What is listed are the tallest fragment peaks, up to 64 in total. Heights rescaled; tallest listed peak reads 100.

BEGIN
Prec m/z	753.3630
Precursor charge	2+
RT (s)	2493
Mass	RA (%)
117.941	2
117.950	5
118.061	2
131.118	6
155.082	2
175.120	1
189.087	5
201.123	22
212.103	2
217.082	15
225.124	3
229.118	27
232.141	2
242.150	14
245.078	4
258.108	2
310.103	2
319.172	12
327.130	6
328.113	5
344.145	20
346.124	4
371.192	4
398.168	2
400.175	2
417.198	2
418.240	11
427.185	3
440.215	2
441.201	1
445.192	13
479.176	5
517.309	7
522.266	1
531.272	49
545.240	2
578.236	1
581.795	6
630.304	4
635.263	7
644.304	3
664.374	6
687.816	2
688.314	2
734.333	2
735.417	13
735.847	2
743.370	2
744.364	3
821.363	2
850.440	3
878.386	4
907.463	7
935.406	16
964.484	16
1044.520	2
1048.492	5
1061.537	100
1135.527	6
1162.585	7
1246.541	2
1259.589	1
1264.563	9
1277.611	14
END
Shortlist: {"VEDTPGGDAFVVSGR": "99%"}
Mods: none
Monoisotopic mass: 1504.7158 Da
Backbone bonds with an ion: 13 of 14
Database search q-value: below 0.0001
From protein: Large ribosomal subunit assembly factor BipA (bipA, A1B997)
Taxon: Paracoccus denitrificans
Fragment annotation: {"155.08": "int PG", "175.12": "y1", "189.09": "int DT-CO", "201.12": "a2", "212.10": "int PGG", "217.08": "int DT", "229.12": "b2", "232.14": "y2", "245.08": "int ED", "319.17": "y3", "327.13": "int PGGD", "328.11": "int EDT-H2O", "344.15": "b3", "346.12": "int EDT", "398.17": "int PGGDA", "417.20": "a4", "418.24": "y4", "427.19": "b4-H2O", "445.19": "b4", "517.31": "y5", "522.27": "y11-H2O²⁺", "531.27": "y11²⁺", "581.80": "y12²⁺", "630.30": "y13-H2O²⁺", "664.37": "y6", "735.42": "y7", "744.36": "parent-H2O²⁺", "850.44": "y8", "907.46": "y9", "964.48": "y10", "1061.54": "y11", "1162.59": "y12", "1277.61": "y13"}

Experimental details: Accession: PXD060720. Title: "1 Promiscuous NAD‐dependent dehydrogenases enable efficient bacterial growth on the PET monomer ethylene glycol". Sample organism: Paracoccus denitrificans SD1. Recorded for this sample: material: cells. Enzyme: trypsin. Recorded with HCD fragmentation (instrument: Orbitrap Exploris 480).